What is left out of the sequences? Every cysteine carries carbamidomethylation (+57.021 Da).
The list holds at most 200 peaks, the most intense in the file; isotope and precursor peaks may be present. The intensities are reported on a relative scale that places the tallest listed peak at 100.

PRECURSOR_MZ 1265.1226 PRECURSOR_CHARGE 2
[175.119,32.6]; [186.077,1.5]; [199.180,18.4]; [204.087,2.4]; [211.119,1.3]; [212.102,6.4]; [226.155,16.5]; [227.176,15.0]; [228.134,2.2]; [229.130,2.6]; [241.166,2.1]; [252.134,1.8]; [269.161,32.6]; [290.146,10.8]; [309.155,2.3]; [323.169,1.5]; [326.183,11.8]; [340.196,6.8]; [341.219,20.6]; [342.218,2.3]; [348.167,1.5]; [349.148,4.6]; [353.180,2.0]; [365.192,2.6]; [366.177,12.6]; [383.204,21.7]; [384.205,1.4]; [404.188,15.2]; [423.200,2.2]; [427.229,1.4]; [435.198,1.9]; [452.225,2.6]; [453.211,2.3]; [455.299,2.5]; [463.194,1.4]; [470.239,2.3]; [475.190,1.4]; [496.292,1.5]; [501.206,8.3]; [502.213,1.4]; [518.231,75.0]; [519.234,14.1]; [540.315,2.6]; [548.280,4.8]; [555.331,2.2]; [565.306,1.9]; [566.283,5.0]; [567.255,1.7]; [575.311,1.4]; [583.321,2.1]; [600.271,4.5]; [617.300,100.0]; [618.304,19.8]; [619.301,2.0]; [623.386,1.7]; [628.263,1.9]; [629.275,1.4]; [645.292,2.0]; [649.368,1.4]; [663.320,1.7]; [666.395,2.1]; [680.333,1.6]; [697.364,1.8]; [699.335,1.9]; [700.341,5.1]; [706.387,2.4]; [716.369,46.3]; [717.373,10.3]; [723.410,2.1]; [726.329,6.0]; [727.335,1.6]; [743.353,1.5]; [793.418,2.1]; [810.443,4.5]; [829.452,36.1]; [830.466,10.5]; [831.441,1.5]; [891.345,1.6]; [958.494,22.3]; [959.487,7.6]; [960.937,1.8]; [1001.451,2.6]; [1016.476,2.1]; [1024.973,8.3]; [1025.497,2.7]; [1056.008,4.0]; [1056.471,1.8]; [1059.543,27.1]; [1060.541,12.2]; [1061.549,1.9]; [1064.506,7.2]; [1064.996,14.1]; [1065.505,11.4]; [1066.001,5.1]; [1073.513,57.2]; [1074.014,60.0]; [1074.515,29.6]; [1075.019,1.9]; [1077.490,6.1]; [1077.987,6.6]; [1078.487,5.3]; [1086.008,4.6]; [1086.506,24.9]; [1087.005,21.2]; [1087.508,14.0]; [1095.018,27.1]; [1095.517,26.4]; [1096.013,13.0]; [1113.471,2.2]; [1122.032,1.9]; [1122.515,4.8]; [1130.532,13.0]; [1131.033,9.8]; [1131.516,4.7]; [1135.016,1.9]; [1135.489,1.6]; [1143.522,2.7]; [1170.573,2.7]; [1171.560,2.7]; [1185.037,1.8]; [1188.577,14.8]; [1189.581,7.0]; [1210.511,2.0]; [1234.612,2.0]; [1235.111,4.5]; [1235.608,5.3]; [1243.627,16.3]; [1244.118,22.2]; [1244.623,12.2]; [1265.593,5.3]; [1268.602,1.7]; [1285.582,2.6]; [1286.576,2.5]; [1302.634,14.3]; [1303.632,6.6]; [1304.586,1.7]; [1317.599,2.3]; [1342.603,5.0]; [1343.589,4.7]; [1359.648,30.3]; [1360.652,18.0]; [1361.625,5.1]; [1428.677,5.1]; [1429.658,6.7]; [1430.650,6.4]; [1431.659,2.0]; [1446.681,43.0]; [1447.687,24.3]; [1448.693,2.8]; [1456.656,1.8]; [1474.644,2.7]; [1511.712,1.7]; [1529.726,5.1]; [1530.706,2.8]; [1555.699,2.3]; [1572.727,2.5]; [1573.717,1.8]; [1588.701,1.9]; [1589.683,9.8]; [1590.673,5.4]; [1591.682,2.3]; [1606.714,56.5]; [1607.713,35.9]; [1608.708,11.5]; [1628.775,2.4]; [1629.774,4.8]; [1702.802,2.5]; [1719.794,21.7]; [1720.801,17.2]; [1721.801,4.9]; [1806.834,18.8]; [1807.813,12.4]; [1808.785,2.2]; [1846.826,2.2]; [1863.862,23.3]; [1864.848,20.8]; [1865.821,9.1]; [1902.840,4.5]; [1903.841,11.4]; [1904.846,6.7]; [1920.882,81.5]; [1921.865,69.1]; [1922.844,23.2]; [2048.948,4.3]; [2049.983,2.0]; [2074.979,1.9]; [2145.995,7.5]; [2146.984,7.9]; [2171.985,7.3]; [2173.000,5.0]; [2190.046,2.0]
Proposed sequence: IINPK(+43.01)GGSLCSGNETELVVNNDR (prob. 90%)
Elemental formula: C103H173N33O39S; From protein: Uncharacterized protein (DPMN_089093, A0A9D4KVR5); Residues: 63-85
Identified fragments:
175.119  y1+
290.146  y2+
404.188  y3+
518.231  y4+
617.300  y5+
716.369  y6+
829.452  y7+
958.494  y8+
1059.543  y9+
1188.577  y10+
1302.634  y11+
1359.648  y12+
680.333  y12++
1446.681  y13+
1606.714  y14+
1719.794  y15+
1806.834  y16+
1863.862  y17+
1920.882  y18+
960.937  y18++
1095.018  y20++
227.176  b2+
341.219  b3+
666.395  b6+
723.410  b7+
810.443  b8+
501.206  y4-NH3+
600.271  y5-NH3+
699.335  y6-NH3+
1171.560  y10-NH3+
1428.677  y13-H2O+
1429.658  y13-NH3+
1588.701  y14-H2O+
1589.683  y14-NH3+
1846.826  y17-NH3+
1903.841  y18-NH3+
2171.985  y20-NH3+
1086.008  y20-H2O++
1086.506  y20-NH3++
1143.522  y21-NH3++
649.368  b6-NH3+
706.387  b7-NH3+
793.418  b8-NH3+
199.180  a2+
212.102  internal NP
228.134  internal IN
229.130  internal K(+43.01)G
241.166  internal PK(+43.01)-CO
269.161  internal PK(+43.01)
326.183  internal PK(+43.01)G
383.204  internal NPK(+43.01)
427.229  internal VVNN
470.239  internal PK(+43.01)GGS
583.321  internal PK(+43.01)GGSL
384.205  internal NPK(+43.01) isotope
502.213  y4-NH3+ isotope
519.234  y4+ isotope
618.304  y5+ isotope
717.373  y6+ isotope
1060.541  y9+ isotope
1061.549  y9+ 2nd isotope
1087.005  y20-NH3++ isotope
1087.508  y20-NH3++ 2nd isotope
1095.517  y20++ isotope
1096.013  y20++ 2nd isotope
1189.581  y10+ isotope
1303.632  y11+ isotope
1360.652  y12+ isotope
1430.650  y13-NH3+ isotope
1431.659  y13-NH3+ 2nd isotope
1447.687  y13+ isotope
1448.693  y13+ 2nd isotope
1607.713  y14+ isotope
1608.708  y14+ 2nd isotope
1720.801  y15+ isotope
1721.801  y15+ 2nd isotope
1904.846  y18-NH3+ isotope
2173.000  y20-NH3+ isotope

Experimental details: The sample analysed here came from Dreissena polymorpha. Digested with trypsin. Mass spectrometer used: Q Exactive.